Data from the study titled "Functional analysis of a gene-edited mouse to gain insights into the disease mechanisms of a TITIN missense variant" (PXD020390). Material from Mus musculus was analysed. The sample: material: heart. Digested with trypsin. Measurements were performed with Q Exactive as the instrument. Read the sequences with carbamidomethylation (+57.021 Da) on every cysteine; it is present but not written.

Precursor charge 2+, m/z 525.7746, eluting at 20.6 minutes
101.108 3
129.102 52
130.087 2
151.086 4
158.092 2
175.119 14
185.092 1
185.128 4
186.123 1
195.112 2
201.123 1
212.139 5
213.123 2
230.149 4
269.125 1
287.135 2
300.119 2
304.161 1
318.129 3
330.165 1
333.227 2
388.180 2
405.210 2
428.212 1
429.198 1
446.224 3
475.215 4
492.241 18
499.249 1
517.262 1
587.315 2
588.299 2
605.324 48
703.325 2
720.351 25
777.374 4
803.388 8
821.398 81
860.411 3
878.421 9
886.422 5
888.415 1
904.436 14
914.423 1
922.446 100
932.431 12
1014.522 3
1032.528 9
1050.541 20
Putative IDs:
1. KTTDISTER (0.99)
Formula: C42H75N13O18
Monoisotopic mass: 1049.5353 Da
Share of listed intensity explained: 76%
Backbone bonds with an ion: 8 of 8
Protein's organism: Mus musculus
Order not fixed by the main ion series: none
Explained peaks:
a1	101.11
y1-NH3	158.09
y1	175.12
int IS	201.12
b2-H2O	212.14
b2-NH3	213.12
b2	230.15
y2-NH3	287.14
int TTD-H2O	300.12
y2	304.16
int TTD	318.13
int TDI	330.17
y3-NH3	388.18
y3	405.21
b4-H2O	428.21
b4-NH3	429.20
b4	446.22
y4-NH3	475.22
y4	492.24
parent-NH3 2+	517.26
y5-H2O	587.32
y5-NH3	588.30
y5	605.32
y6-NH3	703.33
y6	720.35
y7-H2O	803.39
y7	821.40
y8-H2O	904.44
y8	922.45
parent	1050.54